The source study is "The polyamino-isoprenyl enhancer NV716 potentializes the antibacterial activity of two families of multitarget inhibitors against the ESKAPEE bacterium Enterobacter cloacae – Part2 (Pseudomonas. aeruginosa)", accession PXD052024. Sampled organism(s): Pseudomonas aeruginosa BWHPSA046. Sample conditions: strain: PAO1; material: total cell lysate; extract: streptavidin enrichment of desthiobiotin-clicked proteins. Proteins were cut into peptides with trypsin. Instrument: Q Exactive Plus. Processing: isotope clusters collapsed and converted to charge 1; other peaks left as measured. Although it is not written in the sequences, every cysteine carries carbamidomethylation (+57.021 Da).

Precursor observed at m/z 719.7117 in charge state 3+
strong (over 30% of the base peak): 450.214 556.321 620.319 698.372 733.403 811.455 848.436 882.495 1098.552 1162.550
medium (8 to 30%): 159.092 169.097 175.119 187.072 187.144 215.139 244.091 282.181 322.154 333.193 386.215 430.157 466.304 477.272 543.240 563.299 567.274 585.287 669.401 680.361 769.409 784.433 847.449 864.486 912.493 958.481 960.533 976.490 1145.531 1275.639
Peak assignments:
mz,ion
620.319,y(5)+
848.436,y(7)+
1162.550,y(10)+
556.321,y(5)-CH4SO+
698.372,b(7)+
882.495,b(9)+
1098.552,y(10)-CH4SO+
733.403,y(6)+
811.455,b(8)+
450.214,y(3)+
976.490,y(8)+
669.401,y(6)-CH4SO+
784.433,y(7)-CH4SO+
563.299,y(4)+
585.287,b(6)+
215.139,b(2)+
680.361,b(7)-H2O+
912.493,y(8)-CH4SO+
864.486,b(9)-H2O+
187.072,int(GE)
430.157,int(GEQD)
282.181,int(PAI)
1145.531,y(10)-NH3+
169.097,int(PA)
958.481,y(8)-H2O+
175.119,y(1)+
187.144,a(2)+
1275.639,y(11)+
567.274,b(6)-H2O+
322.154,y(2)+
466.304,int(PAILA)
244.091,int(QD)
386.215,y(3)-CH4SO+
Shortlist:
1. LTDSPAILAIGEQDLGLQM[+15.9949]R 99%
Mods: oxidation on M19
Precursor error: -0.7 ppm
Backbone bonds with an ion: 14 of 19
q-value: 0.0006
Protein match: Chaperone protein HtpG (htpG, Q9I3C5)
Organism: Pseudomonas aeruginosa
Order not fixed by the main ion series: L1-T2, D3-A6, G11-E12